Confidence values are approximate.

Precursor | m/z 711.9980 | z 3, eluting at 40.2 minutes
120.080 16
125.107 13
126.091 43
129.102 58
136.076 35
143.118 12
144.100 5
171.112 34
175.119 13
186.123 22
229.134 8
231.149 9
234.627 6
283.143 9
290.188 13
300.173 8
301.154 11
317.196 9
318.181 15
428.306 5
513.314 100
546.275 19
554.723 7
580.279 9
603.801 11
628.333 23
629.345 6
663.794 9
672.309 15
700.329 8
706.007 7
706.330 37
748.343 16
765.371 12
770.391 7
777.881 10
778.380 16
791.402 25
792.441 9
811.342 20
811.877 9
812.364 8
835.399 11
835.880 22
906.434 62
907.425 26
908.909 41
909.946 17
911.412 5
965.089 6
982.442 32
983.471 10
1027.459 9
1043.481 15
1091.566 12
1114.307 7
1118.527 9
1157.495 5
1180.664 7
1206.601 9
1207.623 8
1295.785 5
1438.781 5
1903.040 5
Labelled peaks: 175.119 is y1 +R, 317.196 is y3 +AA, 513.314 is y5 +PV, 628.333 is y6 +D, 791.402 is y7 +Y, 906.434 is y8 +D, 1091.566 is y10 +GK, 546.275 is y10(2+), 603.801 is y11(2+) +D, 908.909 is y16(2+), 982.442 is y17(2+) +F, 171.112 is b1 +(ac)-K, 318.181 is b2 +F, 580.279 is b4 +FD, 765.371 is b6 +AN, 672.309 is b11(2+), 811.342 is b13(2+) +YD, 300.173 is b2-H2O, 301.154 is b2-NH3, 748.343 is b6-NH3, 663.794 is b11-NH3(2+), 143.118 is a1, 290.188 is a2, 706.007 is parent-H2O(3+), 706.330 is parent-NH3(3+), 186.123 is internal GK, 120.080 is imm. F, 136.076 is imm. Y
Ranking:
  (ac)-KFFDANYDGKDYDPVAAR - 0.99
Molecular formula: C97H136N24O31
Intensity explained: 60%
Bonds covered: 12 of 17
Protein match: Microtubule-associated protein RP/EB family member 1 (MAPRE1, Q15691)
Position in protein: 113-130

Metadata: The specimen is from Homo sapiens. Proteins were subjected to digestion with trypsin. For these spectra the fragmentation method was HCD.